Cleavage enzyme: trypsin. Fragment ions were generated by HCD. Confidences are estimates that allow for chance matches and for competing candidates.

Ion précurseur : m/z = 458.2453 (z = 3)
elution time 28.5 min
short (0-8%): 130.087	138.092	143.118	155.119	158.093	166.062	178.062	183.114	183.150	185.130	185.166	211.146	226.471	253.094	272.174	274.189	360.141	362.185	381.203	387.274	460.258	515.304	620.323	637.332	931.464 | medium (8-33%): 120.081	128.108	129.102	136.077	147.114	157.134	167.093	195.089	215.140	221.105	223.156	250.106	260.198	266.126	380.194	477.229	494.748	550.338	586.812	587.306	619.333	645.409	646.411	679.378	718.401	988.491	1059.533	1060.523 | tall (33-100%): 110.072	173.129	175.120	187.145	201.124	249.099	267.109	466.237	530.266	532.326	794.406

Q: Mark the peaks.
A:
175.120 y1 +R
274.189 y2 +V
387.274 y3 +I
550.338 y4 +Y
679.378 y5 +E
794.406 y6 +D
931.464 y7 +H
466.237 y7^2
988.491 y8 +G
494.748 y8^2
1059.533 y9 +A
530.266 y9^2
586.812 y10^2 +L
637.332 y11^2 +T
201.124 b2 +VT
158.093 y1-NH3
532.326 y4-H2O
183.114 b2-H2O
173.129 a2
157.134 int(LA-CO)
167.093 int(GH-CO)
185.130 int(LA)
187.145 int(TL-CO)
195.089 int(GH)
215.140 int(TL)
253.094 int(HD)
266.126 int(AGH)
110.072 Imm-H
136.077 Imm-Y

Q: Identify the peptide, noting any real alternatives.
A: VTLAGHDEYIVR
Probability: 99%
Lower-ranked matches: -

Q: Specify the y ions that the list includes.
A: y1, y2, y3, y4, y5, y6, y7, y8, y9, y10 and y11.

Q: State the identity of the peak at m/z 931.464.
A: At m/z 931.464: y7, corresponding to the last 7 residues (HDEYIVR), charge 1+.

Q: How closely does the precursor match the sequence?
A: Compared with the calculated m/z (458.2455), the error amounts to -0.4 ppm.

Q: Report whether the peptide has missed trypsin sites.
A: It has none.